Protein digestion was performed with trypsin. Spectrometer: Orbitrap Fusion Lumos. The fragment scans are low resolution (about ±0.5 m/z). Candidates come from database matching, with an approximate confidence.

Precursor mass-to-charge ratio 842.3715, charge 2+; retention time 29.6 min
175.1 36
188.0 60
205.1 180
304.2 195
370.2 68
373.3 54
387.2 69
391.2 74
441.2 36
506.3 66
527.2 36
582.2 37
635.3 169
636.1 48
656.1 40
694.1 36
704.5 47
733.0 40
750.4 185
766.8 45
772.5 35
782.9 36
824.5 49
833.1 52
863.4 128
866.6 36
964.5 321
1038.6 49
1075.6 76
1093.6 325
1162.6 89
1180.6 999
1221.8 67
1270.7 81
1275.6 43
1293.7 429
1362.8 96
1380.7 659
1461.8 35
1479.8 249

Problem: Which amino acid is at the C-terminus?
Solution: Arginine, symbol R.

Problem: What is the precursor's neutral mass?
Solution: Evaluating 2 × (m/z − 1.00728) gives 1682.728 Da.

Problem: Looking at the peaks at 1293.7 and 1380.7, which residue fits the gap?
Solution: The peaks are 87.0 apart, matching serine (S) with residue mass 87.0.

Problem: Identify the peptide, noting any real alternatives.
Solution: GM[Oxidation]VSLSETLDESDER
ID confidence: near certain, 99%
Other candidates: none

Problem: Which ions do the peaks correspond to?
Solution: 175.1 (y1+); 205.1 (b2+); 304.2 (b3+ or y2+); 373.3 (b4-H2O+); 391.2 (b4+); 506.3 (y4+); 635.3 (y5+); 750.4 (y6+); 863.4 (y7+); 964.5 (y8+); 1075.6 (y9-H2O+); 1093.6 (y9+); 1162.6 (y10-H2O+); 1180.6 (y10+); 1275.6 (y11-H2O+); 1293.7 (y11+); 1362.8 (y12-H2O+ or b13-H2O+); 1380.7 (y12+); 1461.8 (y13-H2O+); 1479.8 (y13+)

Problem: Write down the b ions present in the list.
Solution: b2 and b4.

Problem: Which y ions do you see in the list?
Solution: y1, y4, y5, y6, y7, y8, y9, y10, y11, y12 and y13.

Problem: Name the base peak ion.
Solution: Peak m/z 1180.6 -> y10+: the last 10 residues (SETLDESDER), charge 1+.

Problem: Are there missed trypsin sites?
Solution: Missed cleavages: none.